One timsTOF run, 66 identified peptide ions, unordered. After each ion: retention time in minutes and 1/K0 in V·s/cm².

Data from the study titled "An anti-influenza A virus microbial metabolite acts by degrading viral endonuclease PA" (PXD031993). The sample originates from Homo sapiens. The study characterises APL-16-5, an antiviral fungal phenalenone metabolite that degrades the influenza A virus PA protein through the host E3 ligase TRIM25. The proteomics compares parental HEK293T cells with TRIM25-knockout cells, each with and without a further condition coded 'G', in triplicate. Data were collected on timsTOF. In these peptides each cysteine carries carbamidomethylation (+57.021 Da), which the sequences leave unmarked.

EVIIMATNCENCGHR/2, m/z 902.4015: 25.3 min, 1/K0 1.144
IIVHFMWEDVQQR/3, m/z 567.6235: 59.6 min, 1/K0 0.829
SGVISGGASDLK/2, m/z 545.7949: 19.8 min, 1/K0 0.887
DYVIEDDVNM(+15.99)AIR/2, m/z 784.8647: 52.5 min, 1/K0 1.048
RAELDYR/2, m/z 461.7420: 9.3 min, 1/K0 0.830
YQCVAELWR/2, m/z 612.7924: 47.5 min, 1/K0 0.930
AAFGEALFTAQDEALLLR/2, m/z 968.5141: 82.0 min, 1/K0 1.196
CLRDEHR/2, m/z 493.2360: 3.0 min, 1/K0 0.829
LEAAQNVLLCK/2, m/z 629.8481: 37.3 min, 1/K0 0.955
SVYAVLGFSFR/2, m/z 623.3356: 74.6 min, 1/K0 0.940
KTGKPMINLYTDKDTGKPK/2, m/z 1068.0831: 12.7 min, 1/K0 1.209
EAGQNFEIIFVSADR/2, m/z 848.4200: 68.4 min, 1/K0 1.077
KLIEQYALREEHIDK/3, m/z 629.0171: 23.8 min, 1/K0 0.865
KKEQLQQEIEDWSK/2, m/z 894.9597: 33.5 min, 1/K0 1.100
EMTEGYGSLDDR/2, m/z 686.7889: 24.2 min, 1/K0 0.982
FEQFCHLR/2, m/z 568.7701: 22.7 min, 1/K0 0.901
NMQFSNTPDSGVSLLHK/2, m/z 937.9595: 42.2 min, 1/K0 1.173
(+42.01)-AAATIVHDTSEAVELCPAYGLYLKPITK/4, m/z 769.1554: 81.2 min, 1/K0 1.020
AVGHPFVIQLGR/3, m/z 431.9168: 44.0 min, 1/K0 0.758
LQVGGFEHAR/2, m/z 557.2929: 20.0 min, 1/K0 0.897
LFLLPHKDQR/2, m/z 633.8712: 27.2 min, 1/K0 1.004
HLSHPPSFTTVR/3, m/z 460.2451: 16.9 min, 1/K0 0.833
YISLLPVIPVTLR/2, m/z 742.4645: 86.5 min, 1/K0 1.019
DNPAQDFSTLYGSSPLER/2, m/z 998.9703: 65.1 min, 1/K0 1.182
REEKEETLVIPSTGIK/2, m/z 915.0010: 31.9 min, 1/K0 1.127
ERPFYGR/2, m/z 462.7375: 10.6 min, 1/K0 0.824
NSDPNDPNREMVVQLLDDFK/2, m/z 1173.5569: 78.5 min, 1/K0 1.261
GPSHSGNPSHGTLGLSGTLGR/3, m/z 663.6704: 21.4 min, 1/K0 0.878
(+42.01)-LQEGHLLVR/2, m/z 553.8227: 46.3 min, 1/K0 0.908
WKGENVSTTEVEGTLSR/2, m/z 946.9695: 32.3 min, 1/K0 1.121
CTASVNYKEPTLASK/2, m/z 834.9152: 20.6 min, 1/K0 1.091
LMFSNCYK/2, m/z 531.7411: 32.1 min, 1/K0 0.869
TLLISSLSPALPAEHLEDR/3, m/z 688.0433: 67.7 min, 1/K0 0.972
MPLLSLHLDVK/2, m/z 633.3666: 62.0 min, 1/K0 0.979
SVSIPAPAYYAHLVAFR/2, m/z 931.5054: 70.3 min, 1/K0 1.182
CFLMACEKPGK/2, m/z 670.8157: 25.0 min, 1/K0 0.981
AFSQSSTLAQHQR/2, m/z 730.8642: 10.4 min, 1/K0 1.052
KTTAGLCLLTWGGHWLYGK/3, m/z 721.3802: 71.7 min, 1/K0 1.006
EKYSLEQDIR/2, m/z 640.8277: 21.9 min, 1/K0 0.956
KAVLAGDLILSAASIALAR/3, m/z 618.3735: 83.8 min, 1/K0 0.947
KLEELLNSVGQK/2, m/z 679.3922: 35.2 min, 1/K0 0.997
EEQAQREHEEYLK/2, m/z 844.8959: 7.7 min, 1/K0 1.086
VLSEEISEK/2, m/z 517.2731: 22.6 min, 1/K0 0.875
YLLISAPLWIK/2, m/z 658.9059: 82.7 min, 1/K0 0.998
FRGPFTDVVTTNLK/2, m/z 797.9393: 50.3 min, 1/K0 1.097
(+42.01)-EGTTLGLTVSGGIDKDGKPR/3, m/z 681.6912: 56.9 min, 1/K0 0.956
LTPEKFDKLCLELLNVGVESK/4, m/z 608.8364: 67.3 min, 1/K0 0.893
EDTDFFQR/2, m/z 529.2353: 31.7 min, 1/K0 0.848
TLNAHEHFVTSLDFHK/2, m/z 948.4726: 32.2 min, 1/K0 1.166
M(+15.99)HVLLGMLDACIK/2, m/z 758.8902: 57.2 min, 1/K0 1.046
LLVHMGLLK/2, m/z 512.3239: 46.1 min, 1/K0 0.893
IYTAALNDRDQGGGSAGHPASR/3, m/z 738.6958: 13.2 min, 1/K0 1.020
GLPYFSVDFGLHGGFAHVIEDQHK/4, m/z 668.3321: 71.5 min, 1/K0 0.928
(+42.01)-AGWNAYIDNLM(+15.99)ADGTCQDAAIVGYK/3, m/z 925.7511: 82.4 min, 1/K0 1.108
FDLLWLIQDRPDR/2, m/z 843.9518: 82.1 min, 1/K0 1.134
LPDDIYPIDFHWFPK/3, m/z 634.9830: 80.3 min, 1/K0 0.915
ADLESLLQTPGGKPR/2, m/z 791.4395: 47.4 min, 1/K0 1.099
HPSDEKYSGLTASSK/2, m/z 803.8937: 8.0 min, 1/K0 1.054
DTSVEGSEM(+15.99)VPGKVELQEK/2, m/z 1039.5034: 28.0 min, 1/K0 1.209
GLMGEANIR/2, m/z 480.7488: 26.8 min, 1/K0 0.847
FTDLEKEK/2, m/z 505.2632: 9.8 min, 1/K0 0.870
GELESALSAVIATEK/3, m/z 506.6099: 35.4 min, 1/K0 0.845
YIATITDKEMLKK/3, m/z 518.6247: 25.1 min, 1/K0 0.808
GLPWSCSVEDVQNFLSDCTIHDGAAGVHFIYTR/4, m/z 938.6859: 82.5 min, 1/K0 1.102
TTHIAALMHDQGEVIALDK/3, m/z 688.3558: 44.0 min, 1/K0 0.892
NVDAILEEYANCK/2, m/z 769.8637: 56.2 min, 1/K0 1.086